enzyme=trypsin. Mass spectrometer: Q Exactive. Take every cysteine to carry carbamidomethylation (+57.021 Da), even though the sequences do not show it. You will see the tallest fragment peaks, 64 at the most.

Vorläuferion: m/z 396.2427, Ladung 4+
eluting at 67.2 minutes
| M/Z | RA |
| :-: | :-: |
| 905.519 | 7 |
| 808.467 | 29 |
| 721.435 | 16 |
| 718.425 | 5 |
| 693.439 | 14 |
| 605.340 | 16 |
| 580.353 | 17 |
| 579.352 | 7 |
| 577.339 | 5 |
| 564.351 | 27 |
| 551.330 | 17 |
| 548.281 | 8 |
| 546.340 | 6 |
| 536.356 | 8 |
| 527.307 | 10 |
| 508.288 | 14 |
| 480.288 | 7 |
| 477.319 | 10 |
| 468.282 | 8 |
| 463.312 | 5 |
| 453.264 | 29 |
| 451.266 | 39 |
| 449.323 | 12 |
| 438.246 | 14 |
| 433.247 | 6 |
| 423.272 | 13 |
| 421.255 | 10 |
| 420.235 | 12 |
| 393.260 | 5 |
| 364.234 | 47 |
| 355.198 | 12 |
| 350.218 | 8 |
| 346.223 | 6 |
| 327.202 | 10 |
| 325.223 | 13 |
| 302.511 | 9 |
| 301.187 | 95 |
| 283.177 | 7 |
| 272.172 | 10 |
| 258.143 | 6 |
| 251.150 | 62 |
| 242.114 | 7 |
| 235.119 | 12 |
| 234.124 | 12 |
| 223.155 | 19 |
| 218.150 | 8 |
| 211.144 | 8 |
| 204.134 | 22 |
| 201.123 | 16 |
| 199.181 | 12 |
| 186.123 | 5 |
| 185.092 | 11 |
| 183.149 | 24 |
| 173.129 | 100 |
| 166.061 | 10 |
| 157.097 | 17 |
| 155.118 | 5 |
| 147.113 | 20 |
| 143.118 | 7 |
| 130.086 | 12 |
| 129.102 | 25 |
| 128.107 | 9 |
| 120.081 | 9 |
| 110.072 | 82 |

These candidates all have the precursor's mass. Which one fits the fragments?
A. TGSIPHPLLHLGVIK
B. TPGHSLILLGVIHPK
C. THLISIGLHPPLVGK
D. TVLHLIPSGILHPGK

It's D: TVLHLIPSGILHPGK. Matches among the b and y ions: 2 for A, 2 for B, 3 for C and 14 for D.

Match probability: 0.99
Peak assignments: y1+ (147.113) | y2+ (204.134) | y3+ (301.187) | y4+ (438.246) | y5+ (551.330) | y7+ (721.435) | y8+ (808.467) | y9+ (905.519) | y9++ (453.264) | y9+++ (302.511) | b2+ (201.123) | b4+ (451.266) | b5+ (564.351) | b14++ (718.425) | y1-H2O+ (129.102) | y1-NH3+ (130.086) | y2-H2O+ (186.123) | y3-H2O+ (283.177) | y4-H2O+ (420.235) | b5-H2O+ (546.340) | a2+ (173.129) | a4+ (423.272) | a5+ (536.356) | int PS-CO (157.097) | int IP-CO (183.149) | int PS (185.092) | int IP (211.144) | int LH-CO (223.155) | int HP (235.119) | int PSG (242.114) | int LH (251.150) | int SGI (258.143) | int VLH (350.218) | int IPSG (355.198) | int LHL (364.234) | int GILH (421.255) | int PSGIL (468.282) | int LHLI (477.319) | int PSGILH (605.340) | immonium H (110.072)